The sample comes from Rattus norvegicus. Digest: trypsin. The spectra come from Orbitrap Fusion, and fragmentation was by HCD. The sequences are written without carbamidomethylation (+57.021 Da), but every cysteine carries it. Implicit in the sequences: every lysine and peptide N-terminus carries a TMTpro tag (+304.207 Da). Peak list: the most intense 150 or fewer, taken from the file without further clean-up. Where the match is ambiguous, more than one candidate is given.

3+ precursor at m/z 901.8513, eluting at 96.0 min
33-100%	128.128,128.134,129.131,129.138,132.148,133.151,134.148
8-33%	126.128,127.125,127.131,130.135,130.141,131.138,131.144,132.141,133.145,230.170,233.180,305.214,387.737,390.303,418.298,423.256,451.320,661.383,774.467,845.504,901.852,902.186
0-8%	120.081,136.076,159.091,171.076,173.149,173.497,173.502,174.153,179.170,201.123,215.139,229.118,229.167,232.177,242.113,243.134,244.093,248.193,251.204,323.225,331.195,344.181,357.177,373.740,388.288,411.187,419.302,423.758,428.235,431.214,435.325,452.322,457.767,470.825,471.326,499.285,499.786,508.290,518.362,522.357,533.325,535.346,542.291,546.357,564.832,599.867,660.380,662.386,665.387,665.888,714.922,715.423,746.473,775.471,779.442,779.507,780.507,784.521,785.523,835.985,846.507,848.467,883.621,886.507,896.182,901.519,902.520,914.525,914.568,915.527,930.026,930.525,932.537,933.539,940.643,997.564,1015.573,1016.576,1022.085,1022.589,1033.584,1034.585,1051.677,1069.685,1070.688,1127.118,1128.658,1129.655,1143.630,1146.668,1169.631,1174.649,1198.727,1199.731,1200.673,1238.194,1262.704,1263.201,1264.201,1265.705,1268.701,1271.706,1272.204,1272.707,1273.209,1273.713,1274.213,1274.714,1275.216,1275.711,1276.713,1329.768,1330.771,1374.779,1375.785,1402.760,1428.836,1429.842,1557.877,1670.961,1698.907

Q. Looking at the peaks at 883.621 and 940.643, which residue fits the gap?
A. Here the gap is 57.022, a match for glycine (G) with its residue mass of 57.021.

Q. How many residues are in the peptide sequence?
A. The peptide is 16 residues long.

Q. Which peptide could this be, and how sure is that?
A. LQDLASTIEVMEEGKK
Est. probability: 99%

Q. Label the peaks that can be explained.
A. 126.128: tag reporter; 127.125: tag reporter; 127.131: tag reporter; 128.128: tag reporter; 128.134: tag reporter; 129.131: tag reporter; 129.138: tag reporter; 130.135: tag reporter; 130.141: tag reporter; 131.138: tag reporter; 131.144: tag reporter; 132.141: tag reporter; 132.148: tag reporter; 133.145: tag reporter; 133.151: tag reporter; 134.148: tag reporter; 201.123: internal DL-CO; 215.139: internal TI; 229.118: internal DL; 243.134: internal IE; 244.093: internal QD; 305.214: cleaved tag; 344.181: internal TIE; 357.177: internal QDL; 390.303: a1; 418.298: b1; 419.302: b1 M+1; 431.214: internal STIE; 451.320: y1; 452.322: y1 M+1; 470.825: y3++; 471.326: y3++ M+1; 518.362: a2; 535.346: y4++; 546.357: b2; 599.867: y5++; 661.383: b3; 662.386: b3 M+1; 665.387: y6++; 665.888: y6++ M+1; 714.922: y7++; 715.423: y7++ M+1; 746.473: a4; 774.467: b4; 775.471: b4 M+1; 779.442: y8++; 835.985: y9++; 845.504: b5; 846.507: b5 M+1; 883.621: y2; 886.507: y10++; 901.852: prec+++; 902.186: prec+++ M+1; 902.520: prec+++ M+2; 914.525: b6-H2O; 915.527: b6-H2O M+1; 930.026: y11++; 930.525: y11++ M+1; 932.537: b6; 933.539: b6 M+1; 940.643: y3; 1015.573: b7-H2O; 1016.576: b7-H2O M+1; 1022.085: y13++; 1022.589: y13++ M+1; 1033.584: b7; 1034.585: b7 M+1; 1051.677: y4-H2O; 1069.685: y4; 1070.688: y4 M+1; 1127.118: b15++; 1128.658: b8-H2O; 1129.655: b8-H2O M+1; 1143.630: y15++; 1146.668: b8; 1198.727: y5; 1199.731: y5 M+1; 1329.768: y6; 1330.771: y6 M+1; 1374.779: b10; 1375.785: b10 M+1; 1428.836: y7; 1429.842: y7 M+1; 1557.877: y8; 1670.961: y9

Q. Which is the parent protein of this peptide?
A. Myosin-11 (Fragments) (Myh11, Q63862), residues 735 to 750.

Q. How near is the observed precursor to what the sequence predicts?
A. The error is -0.9 ppm, given a calculated m/z of 901.8521.

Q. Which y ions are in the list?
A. y1, y2, y3, y4, y5, y6, y7, y8, y9, y10, y11, y13 and y15.

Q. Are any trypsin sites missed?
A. 1 left uncut: after K15.